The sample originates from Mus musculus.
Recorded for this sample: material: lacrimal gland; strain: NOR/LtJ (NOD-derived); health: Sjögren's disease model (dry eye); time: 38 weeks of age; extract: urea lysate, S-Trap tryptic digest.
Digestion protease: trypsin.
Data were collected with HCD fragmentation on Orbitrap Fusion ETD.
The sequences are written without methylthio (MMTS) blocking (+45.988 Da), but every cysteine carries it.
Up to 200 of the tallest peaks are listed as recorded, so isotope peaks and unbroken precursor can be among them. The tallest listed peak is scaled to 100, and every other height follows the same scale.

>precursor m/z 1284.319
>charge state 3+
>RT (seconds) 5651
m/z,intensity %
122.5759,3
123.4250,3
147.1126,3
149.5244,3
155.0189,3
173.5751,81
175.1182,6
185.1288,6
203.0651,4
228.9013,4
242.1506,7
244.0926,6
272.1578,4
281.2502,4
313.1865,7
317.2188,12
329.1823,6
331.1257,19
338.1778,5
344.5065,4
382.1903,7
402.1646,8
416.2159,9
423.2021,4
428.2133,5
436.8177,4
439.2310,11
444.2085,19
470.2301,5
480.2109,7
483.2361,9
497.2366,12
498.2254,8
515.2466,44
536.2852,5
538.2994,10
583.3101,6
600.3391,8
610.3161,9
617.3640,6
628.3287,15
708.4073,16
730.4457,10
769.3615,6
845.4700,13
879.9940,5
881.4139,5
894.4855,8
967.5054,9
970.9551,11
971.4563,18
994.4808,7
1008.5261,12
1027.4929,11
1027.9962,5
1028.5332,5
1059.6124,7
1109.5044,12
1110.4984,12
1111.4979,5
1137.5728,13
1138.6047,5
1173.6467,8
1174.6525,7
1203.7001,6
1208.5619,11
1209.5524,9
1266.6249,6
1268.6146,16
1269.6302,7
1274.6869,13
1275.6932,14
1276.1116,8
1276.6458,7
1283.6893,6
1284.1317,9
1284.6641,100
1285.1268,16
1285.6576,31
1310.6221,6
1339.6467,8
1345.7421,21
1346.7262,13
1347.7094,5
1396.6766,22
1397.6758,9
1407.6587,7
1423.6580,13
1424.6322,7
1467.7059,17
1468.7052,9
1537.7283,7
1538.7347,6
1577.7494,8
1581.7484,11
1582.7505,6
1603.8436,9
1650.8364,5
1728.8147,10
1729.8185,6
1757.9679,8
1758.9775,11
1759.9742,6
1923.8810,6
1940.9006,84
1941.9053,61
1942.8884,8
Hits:
* MIHTPDADLDVTN[Deamidated]ILQADEPTTLATNTLDLNSVLGK, 75%
* MIHTPDADLDVTNILQADEPTTLATNTLDLNSVLGK at M+1, 20%
Organism: Mus musculus
Peak identities for the first candidate:
1396.68  b26^2+
1345.74  y13
444.21  internal NTLD
1275.69  y12 isotope
1274.69  y12
845.47  y8
1109.50  b10
1110.50  b10 isotope
317.22  y3
1208.56  b11
1758.98  y17 isotope
730.45  y7
483.24  b4
600.34  y6-NH3
1339.65  b25^2+
1757.97  y17
1173.65  y11
1537.73  b14
1174.65  y11 isotope
1059.61  y10
1424.63  b13
382.19  b3
313.19  internal LQA
994.48  b9
1759.97  y17 2nd isotope
617.36  y6
1538.73  b14 isotope
769.36  b14^2+
329.18  internal NTL
428.21  internal LQAD
1028.53  y20-NH3^2+
881.41  b16-NH3^2+
1650.84  b15
1111.50  b10 2nd isotope
147.11  y1